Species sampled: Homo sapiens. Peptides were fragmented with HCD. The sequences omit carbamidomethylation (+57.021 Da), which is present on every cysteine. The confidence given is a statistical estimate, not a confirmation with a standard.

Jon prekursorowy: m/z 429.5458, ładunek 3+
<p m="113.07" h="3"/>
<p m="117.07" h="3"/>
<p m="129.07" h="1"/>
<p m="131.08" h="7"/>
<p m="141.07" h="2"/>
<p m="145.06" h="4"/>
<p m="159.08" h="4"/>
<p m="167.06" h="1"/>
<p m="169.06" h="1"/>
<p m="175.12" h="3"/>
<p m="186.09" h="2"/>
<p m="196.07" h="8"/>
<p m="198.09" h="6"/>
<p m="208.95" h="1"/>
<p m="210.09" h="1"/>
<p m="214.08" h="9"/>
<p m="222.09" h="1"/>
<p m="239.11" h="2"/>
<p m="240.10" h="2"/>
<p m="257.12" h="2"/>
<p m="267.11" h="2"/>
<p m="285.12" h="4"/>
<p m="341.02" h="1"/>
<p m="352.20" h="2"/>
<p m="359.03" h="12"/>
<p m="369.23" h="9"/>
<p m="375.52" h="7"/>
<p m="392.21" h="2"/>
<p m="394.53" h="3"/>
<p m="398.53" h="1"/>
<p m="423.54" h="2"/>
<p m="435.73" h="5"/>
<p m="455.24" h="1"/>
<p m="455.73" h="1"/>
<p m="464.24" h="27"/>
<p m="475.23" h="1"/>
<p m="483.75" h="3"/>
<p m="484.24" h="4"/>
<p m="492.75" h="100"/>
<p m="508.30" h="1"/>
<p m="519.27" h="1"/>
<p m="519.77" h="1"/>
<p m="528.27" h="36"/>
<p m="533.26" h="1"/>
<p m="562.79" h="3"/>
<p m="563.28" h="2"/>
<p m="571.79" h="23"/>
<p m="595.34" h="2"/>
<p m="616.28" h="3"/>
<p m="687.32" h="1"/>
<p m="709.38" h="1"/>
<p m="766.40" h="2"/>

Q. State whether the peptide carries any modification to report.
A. Nope.

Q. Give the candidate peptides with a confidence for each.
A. GSSAGGSGNSRPPR
ID confidence: 99%

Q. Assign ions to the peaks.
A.
175.12 → y1
369.23 → y3
392.21 → y7++
435.73 → y8++
464.24 → y9++
492.75 → y10++
528.27 → y11++
571.79 → y12++
145.06 → b2
352.20 → y3-NH3
508.30 → y4-NH3
595.34 → y5-NH3
709.38 → y6-NH3
766.40 → y7-NH3
455.24 → y9-H2O++
455.73 → y9-NH3++
483.75 → y10-H2O++
484.24 → y10-NH3++
519.27 → y11-H2O++
562.79 → y12-H2O++
563.28 → y12-NH3++
214.08 → b3-H2O
285.12 → b4-H2O
117.07 → a2
423.54 → precursor-H2O+++
129.07 → int. AG
131.08 → int. SA-CO
141.07 → int. SA-H2O
159.08 → int. SA
186.09 → int. AGG
519.77 → y11-H2O++ isotope